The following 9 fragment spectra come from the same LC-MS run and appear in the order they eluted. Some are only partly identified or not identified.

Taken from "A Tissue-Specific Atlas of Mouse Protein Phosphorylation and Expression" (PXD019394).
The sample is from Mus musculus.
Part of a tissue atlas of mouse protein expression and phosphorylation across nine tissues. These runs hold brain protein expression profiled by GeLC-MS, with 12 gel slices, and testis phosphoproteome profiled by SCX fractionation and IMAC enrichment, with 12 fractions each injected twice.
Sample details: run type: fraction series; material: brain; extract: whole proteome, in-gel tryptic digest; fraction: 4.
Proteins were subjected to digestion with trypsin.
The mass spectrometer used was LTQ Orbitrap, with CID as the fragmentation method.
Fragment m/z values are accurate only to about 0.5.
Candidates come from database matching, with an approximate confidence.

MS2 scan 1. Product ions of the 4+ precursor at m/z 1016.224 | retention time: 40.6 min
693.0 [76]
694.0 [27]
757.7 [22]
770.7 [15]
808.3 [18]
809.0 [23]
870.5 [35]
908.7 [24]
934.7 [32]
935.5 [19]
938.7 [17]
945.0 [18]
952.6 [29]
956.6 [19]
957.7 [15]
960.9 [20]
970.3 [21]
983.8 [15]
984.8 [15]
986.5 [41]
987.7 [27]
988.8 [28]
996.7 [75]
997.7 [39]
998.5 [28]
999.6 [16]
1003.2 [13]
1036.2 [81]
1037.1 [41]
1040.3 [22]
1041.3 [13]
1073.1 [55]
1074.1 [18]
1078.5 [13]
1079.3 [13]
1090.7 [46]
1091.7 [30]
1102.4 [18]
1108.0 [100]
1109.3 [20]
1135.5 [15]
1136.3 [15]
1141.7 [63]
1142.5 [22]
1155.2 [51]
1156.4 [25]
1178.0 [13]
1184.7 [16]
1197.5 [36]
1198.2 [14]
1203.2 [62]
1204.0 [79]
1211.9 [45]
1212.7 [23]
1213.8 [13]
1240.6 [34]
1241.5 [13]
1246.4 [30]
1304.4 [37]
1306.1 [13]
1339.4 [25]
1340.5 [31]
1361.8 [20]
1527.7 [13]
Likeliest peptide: LAAAQGQTSQGPTQDGGALETSPHEDEPRGDEPDVASVSR via the M+1 peak
Assignment confidence: 0.65
Other possibilities: LAAAQGQ[Deamidated]TSQGPTQDGGALETSPHEDEPRGDEPDVASVSR, probability 0.05; LAAAQ[Deamidated]GQTSQGPTQDGGALETSPHEDEPRGDEPDVASVSR, probability 0.05; LAAAQGQTSQ[Deamidated]GPTQDGGALETSPHEDEPRGDEPDVASVSR, probability 0.05
Neutral mass: 4060.867 Da (M+1 peak)
Annotated peaks (top candidate): y13(2+) (693.0) | y21(3+) (770.7) | y22(3+) (808.3) | b10 (956.6) | b30(3+) or y18(2+) (996.7) | y20(2+) (1090.7) | y21(2+) (1155.2) | y22(2+) (1211.9) | y25(2+) (1304.4) | y26(2+) (1361.8)

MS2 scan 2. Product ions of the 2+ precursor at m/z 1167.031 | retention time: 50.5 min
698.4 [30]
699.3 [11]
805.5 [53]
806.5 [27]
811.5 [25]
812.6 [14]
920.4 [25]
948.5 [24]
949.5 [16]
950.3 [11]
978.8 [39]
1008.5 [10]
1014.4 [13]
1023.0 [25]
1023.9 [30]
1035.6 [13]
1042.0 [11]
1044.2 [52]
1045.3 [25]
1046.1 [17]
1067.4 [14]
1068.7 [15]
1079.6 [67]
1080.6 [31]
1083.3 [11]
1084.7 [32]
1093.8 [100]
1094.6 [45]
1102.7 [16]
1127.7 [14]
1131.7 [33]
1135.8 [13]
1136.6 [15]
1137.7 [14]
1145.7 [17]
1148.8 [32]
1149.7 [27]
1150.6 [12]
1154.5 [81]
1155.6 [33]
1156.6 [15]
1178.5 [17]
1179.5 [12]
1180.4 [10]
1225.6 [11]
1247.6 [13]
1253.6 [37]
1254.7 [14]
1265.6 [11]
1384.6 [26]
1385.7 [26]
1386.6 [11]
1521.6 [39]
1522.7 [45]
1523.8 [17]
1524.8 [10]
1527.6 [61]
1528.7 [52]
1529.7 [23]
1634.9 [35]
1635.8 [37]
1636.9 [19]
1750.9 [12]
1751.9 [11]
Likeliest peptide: ASEHASDIHMVSFDYHQMVK via the M+1 peak
Assignment confidence: 0.99
Other possibilities: none close
Chemical formula: C101H150N28O32S2 | Neutral mass: 2332.047 Da (M+1 peak) | Stretches of unproven order: A1-E3, H4-D7, Y15-M18, V19-K20
Annotated peaks: b7 (698.4) | b7 isotope (699.3) | y6 (805.5) | y6 isotope (806.5) | b8 (811.5) | b8 isotope (812.6) | y7 (920.4) | b9 (948.5) | b9 isotope (949.5) | y17(2+) (1023.0) | b18(2+) (1044.2) | y8 (1067.4) | b10 (1079.6) | b10 isotope (1080.6) | y9-H2O (1136.6) | y9 (1154.5) | y9 isotope (1155.6) | b11 (1178.5) | b11 isotope (1179.5) | b12-H2O (1247.6) | y10 (1253.6) | y10 isotope (1254.7) | b12 (1265.6) | y11 (1384.6) | y11 isotope (1385.7) | y12 (1521.6) | y12 isotope (1522.7) | b14 (1527.6) | b14 isotope (1528.7) | y13 (1634.9) | y13 isotope (1635.8)

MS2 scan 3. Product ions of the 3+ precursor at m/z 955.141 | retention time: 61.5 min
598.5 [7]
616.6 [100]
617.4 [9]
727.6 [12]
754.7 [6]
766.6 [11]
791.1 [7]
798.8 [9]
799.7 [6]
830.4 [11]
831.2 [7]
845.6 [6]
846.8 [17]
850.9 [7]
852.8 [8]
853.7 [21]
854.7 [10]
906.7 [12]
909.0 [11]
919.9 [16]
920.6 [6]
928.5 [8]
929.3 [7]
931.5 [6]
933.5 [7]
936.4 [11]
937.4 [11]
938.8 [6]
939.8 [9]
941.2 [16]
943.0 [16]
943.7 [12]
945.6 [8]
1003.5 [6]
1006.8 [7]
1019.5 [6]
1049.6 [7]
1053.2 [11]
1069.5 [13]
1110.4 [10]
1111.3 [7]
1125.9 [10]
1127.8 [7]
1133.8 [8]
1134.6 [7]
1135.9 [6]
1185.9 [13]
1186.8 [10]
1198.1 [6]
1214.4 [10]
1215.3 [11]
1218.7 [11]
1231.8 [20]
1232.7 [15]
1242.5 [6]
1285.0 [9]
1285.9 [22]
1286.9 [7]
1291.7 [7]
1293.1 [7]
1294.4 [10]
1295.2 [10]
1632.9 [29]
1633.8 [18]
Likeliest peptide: QDALWISTSSAGTGGAEPPALSPAPASPAR
Assignment confidence: 0.90
Other possibilities: none close
Chemical formula: C124H195N35O43 | Neutral mass: 2862.401 Da | Stretches of unproven order: Q1-L4, S7-S9, S10-A11, G12-E17, P18-L21, P23-A24, P25-R30
Annotated peaks: y6 (598.5) | y13(2+) (616.6) | b6 (727.6) | y8 (766.6) | y19(2+) (852.8) | y9 (853.7) | y9 isotope (854.7) | y21(2+) (931.5) | b22(2+) (1049.6) | y24(2+) (1069.5) | y25(2+) (1125.9) | b24(2+) (1133.8) | y26(2+) (1218.7) | y13 (1231.8) | y13 isotope (1232.7) | b17 (1632.9) | b17 isotope (1633.8)

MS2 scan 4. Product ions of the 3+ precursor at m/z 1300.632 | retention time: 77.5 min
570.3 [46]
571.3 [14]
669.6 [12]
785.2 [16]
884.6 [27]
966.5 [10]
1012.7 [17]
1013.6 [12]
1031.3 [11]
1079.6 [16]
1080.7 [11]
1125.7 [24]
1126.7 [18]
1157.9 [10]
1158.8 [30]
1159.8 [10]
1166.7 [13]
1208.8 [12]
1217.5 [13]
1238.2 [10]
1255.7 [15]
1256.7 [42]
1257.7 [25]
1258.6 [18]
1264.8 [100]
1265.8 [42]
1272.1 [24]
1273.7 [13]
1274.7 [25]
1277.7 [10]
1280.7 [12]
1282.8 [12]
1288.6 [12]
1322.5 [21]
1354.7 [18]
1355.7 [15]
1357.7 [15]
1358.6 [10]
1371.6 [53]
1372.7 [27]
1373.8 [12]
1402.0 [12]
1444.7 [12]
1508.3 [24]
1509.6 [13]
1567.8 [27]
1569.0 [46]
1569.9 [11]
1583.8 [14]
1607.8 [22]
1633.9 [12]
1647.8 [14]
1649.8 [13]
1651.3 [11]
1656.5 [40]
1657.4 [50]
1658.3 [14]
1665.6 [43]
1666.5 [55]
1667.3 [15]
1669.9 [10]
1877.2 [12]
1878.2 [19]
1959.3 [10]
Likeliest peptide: QTR[Deamidated]PVQSWLC[Carbamidomethyl]DPDAM[Oxidation]EQGDTPLTMLQSQVPNIVK
Assignment confidence: 0.30
Other possibilities: QTRPVQSWLC[Carbamidomethyl]DPDAM[Oxidation]EQGDTPLTMLQSQVPNIVK via the M+1 peak, probability 0.20; Q[Deamidated]TRPVQSWLC[Carbamidomethyl]DPDAM[Oxidation]EQGDTPLTMLQSQVPNIVK, probability 0.15; QTRPVQ[Deamidated]SWLC[Carbamidomethyl]DPDAM[Oxidation]EQGDTPLTMLQSQVPNIVK, probability 0.10
Neutral mass: 3898.874 Da
Annotated peaks (top candidate): y5 (570.3) | y5 isotope (571.3) | y6 (669.6) | y8 (884.6) | b8-H2O or b16(2+) (966.5) | y9 (1012.7) | y9 isotope (1013.6) | b9-H2O (1079.6) | b9-H2O isotope (1080.7) | y10 (1125.7) | y10 isotope (1126.7) | y21(2+) (1158.8) | y23-H2O(2+) (1255.7) | y11 (1256.7) | y23(2+) (1264.8) | b22(2+) (1272.1) | y24(2+) or b23(2+) (1322.5) | b11-H2O (1354.7) | b11-H2O isotope (1355.7) | y12 (1357.7) | y12 isotope (1358.6) | y25(2+) (1402.0) | b25(2+) (1444.7) | y14 or b13-NH3 (1567.8) | b29(2+) (1665.6)

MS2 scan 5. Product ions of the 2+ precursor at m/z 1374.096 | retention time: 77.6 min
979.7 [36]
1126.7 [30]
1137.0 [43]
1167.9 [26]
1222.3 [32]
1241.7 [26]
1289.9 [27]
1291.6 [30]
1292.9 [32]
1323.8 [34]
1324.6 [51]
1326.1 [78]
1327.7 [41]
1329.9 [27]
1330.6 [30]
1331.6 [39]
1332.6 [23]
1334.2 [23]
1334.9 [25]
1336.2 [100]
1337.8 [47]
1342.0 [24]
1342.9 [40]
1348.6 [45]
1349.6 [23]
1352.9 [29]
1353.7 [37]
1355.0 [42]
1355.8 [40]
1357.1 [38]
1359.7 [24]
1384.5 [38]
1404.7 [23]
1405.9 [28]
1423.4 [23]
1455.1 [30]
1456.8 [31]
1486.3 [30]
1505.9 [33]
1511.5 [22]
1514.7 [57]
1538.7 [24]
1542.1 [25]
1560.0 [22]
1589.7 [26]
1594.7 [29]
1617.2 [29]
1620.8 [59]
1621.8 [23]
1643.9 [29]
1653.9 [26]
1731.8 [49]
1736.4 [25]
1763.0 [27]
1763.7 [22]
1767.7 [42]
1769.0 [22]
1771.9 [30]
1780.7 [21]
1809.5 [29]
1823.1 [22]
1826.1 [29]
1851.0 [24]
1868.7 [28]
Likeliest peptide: AADSEPESEVFEITDFTTASEWER via the M+1 peak
Assignment confidence: 0.90
Other possibilities: none close
Chemical formula: C119H172N28O47 | Neutral mass: 2746.177 Da (M+1 peak) | Stretches of unproven order: A1-V10, F11-E12, T17-R24
Annotated peaks: y8 (979.7) | y9 (1126.7) | y10 (1241.7) | b12 (1291.6) | y11 (1342.9) | b13 (1404.7) | b14 (1505.9) | b15 (1620.8) | b15 isotope (1621.8) | y14 (1731.8) | b17-H2O (1851.0)

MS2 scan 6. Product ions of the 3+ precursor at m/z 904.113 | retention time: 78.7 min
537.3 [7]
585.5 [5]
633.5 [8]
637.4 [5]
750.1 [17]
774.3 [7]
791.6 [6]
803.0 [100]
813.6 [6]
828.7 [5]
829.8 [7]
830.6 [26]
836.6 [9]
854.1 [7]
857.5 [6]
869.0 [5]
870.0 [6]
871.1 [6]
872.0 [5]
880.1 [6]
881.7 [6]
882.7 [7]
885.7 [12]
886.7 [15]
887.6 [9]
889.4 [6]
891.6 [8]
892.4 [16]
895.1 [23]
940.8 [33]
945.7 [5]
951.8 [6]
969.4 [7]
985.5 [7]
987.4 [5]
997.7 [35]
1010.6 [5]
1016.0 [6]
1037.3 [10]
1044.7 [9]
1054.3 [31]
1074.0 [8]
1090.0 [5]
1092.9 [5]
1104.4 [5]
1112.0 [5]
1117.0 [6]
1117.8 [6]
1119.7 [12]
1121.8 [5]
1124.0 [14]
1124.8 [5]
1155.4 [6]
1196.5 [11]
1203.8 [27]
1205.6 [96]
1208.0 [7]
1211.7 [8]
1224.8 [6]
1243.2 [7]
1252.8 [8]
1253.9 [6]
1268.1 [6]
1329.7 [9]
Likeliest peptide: SDTPAMLNPAN[Deamidated]VPTHLMVLC[Carbamidomethyl]C[Carbamidomethyl]VLR
Assignment confidence: 0.70
Other possibilities: SDTPAMLN[Deamidated]PANVPTHLMVLC[Carbamidomethyl]C[Carbamidomethyl]VLR, probability 0.05; SDTPAMLNPANVPTHLMVLC[Carbamidomethyl]C[Carbamidomethyl]VLR via the M+1 peak, probability 0.05
Neutral mass: 2709.317 Da
Annotated peaks (top candidate): y12(2+) (750.1) | y15(2+) (892.4) | y16(2+) (940.8) | y17(2+) (997.7) | y18(2+) (1054.3)

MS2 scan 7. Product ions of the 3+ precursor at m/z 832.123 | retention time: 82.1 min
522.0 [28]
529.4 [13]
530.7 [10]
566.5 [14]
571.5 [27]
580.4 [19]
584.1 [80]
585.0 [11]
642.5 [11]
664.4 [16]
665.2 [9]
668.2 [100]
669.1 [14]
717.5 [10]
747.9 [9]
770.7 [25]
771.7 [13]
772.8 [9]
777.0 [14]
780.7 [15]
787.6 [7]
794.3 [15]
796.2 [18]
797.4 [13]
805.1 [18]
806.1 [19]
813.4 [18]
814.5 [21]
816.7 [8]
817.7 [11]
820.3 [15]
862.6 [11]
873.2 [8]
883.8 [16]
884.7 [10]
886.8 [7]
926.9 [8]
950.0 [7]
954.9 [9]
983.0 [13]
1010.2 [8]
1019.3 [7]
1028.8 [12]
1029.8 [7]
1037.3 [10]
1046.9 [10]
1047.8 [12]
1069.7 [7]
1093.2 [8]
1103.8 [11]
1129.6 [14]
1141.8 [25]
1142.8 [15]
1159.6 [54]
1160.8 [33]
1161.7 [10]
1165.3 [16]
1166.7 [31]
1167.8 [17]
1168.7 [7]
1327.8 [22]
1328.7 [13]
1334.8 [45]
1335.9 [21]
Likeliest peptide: LPVEFSYHSVPAPWLQIQLLR via the M+1 peak
Assignment confidence: 0.55
Other possibilities: LPVEFSYHSVPAPWLQ[Deamidated]IQLLR, probability 0.25
The extra dalton could be deamidation or an isotope peak.
Neutral mass: 2493.347 Da (M+1 peak)
Annotated peaks (top candidate): y4 (529.4) | b10-H2O(2+) (571.5) | b10(2+) (580.4) | y9(2+) (584.1) | y5 (642.5) | b12(2+) (664.4) | y11(2+) (668.2) | y12(2+) (717.5) | y6 (770.7) | y6 isotope (771.7) | b14(2+) (806.1) | b15(2+) (862.6) | y7 (883.8) | y7 isotope (884.7) | b16(2+) (926.9) | y16(2+) (954.9) | b17(2+) (983.0) | y17-H2O(2+) (1019.3) | y8 (1069.7) | b19(2+) (1103.8) | b10 (1159.6) | b10 isotope (1160.8) | y9 (1166.7) | y9 isotope (1167.8) | b12 (1327.8) | b12 isotope (1328.7) | y11 (1334.8) | y11 isotope (1335.9)

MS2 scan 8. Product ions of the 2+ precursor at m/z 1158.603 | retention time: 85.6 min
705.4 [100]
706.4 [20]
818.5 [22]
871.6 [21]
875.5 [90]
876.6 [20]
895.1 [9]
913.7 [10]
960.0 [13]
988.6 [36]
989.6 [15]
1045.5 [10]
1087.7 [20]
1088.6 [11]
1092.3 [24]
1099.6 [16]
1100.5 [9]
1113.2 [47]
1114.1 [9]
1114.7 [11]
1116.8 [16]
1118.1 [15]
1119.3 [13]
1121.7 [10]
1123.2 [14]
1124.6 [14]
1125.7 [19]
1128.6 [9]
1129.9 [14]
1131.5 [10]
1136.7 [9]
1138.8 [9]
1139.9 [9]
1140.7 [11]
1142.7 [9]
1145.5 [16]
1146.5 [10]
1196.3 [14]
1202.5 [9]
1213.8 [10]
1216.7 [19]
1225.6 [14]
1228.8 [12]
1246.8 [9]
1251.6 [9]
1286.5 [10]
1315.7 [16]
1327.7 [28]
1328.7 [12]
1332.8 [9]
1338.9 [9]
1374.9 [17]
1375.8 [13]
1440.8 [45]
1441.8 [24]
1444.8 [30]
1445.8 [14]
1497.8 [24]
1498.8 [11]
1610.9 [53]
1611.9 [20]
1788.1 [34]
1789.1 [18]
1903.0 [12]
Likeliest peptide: GEIIDPFVEVEVIGLPVDC[Carbamidomethyl]SK via the M+1 peak
Assignment confidence: 0.99
Other possibilities: none close
Chemical formula: C104H167N23O34S | Neutral mass: 2315.191 Da (M+1 peak) | Stretches of unproven order: E2-I4, P6-V8, P16-K21
Annotated peaks: y6 (705.4) | y6 isotope (706.4) | y7 (818.5) | b8 (871.6) | y8 (875.5) | y8 isotope (876.6) | y9 (988.6) | y9 isotope (989.6) | y10 (1087.7) | y10 isotope (1088.6) | b10 (1099.6) | b10 isotope (1100.5) | y20(2+) (1129.9) | y11 (1216.7) | b11 (1228.8) | y12 (1315.7) | b12 (1327.7) | b12 isotope (1328.7) | b13 (1440.8) | b13 isotope (1441.8) | y13 (1444.8) | y13 isotope (1445.8) | b14 (1497.8) | b14 isotope (1498.8) | b15 (1610.9) | b15 isotope (1611.9) | y16 (1788.1) | y17 (1903.0)

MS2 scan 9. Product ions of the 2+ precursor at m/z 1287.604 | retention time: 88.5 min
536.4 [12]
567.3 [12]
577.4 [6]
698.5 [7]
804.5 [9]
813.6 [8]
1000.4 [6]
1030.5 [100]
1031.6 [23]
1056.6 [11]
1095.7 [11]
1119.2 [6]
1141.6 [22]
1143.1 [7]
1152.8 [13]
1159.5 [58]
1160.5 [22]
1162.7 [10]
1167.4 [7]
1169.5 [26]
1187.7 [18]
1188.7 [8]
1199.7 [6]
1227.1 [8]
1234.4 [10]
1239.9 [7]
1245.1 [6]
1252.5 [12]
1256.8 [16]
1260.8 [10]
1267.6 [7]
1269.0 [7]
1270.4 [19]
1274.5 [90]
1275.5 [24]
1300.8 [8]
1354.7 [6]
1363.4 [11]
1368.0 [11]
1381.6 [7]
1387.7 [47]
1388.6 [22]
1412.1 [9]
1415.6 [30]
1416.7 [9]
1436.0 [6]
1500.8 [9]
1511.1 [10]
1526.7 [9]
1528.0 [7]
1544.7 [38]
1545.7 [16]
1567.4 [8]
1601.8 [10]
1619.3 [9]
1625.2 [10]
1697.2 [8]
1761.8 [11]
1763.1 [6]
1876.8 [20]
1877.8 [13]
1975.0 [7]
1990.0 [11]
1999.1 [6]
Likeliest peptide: N[Deamidated]GVISLIDC[Carbamidomethyl]TLLDEPENLDDEAK
Assignment confidence: 0.85
Other possibilities: none close
Chemical formula: C108H176N26O44S | Neutral mass: 2573.193 Da | Stretches of unproven order: N1-I4, S5-L6, P15-E16, N17-L18, D19-K23
Annotated peaks: b6-H2O (567.3) | y5 (577.4) | b7 (698.5) | y7 (804.5) | b8 (813.6) | y9 (1030.5) | y9 isotope (1031.6) | b10-H2O (1056.6) | y19(2+) (1095.7) | y10-H2O (1141.6) | y20-H2O(2+) (1143.1) | y10 (1159.5) | y10 isotope (1160.5) | b11-H2O (1169.5) | b11 (1187.7) | b11 isotope (1188.7) | y11 (1274.5) | y11 isotope (1275.5) | b12 (1300.8) | y12 (1387.7) | y12 isotope (1388.6) | b13 (1415.6) | b13 isotope (1416.7) | y13 (1500.8) | b14-H2O (1526.7) | b14 (1544.7) | b14 isotope (1545.7) | y14 (1601.8) | y15 (1761.8) | y16 (1876.8) | y16 isotope (1877.8) | y17 (1990.0)